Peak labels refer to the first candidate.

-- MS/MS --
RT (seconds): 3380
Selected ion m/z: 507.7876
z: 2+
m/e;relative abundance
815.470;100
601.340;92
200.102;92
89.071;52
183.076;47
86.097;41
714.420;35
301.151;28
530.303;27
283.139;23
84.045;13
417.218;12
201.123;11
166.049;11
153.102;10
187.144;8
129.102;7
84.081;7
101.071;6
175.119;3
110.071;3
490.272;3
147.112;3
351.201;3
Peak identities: 175.119: y1+ +R, 417.218: y3+ +QN, 530.303: y4+ +L, 601.340: y5+ +A, 714.420: y6+ +I, 815.470: y7+ +T, 200.102: b2+ +AQ, 301.151: b3+ +T, 183.076: b2-NH3+, 283.139: b3-H2O+, 84.045: Imm-Q-NH3, 86.097: Imm-L/I, 101.071: Imm-Q
Best hit: AQTIALQNR
Chance of being right: 0.99
Monoisotopic mass: 1013.5618 Da
Error: -1.1 ppm
Share of listed intensity explained: 81%
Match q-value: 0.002
Protein: Methylcrotonyl-CoA carboxylase biotin-containing subunit beta (mccB, Q88FM4)
Protein's organism: Pseudomonas putida
Precursor neutral mass: 1013.561 Da
Residues the ladder does not order: A1-Q2, Q7-N8

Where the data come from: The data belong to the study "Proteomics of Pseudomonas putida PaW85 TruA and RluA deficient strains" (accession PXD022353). Sample from Pseudomonas putida KT2440. Experimental condition: strain: PaW85 (KT2440 isogenic); material: whole cells; genotype: wild type; medium: M9 glucose + casamino acids; time: mid-log phase. Peptides were produced with trypsin as the protease. Spectra from LTQ Orbitrap XL.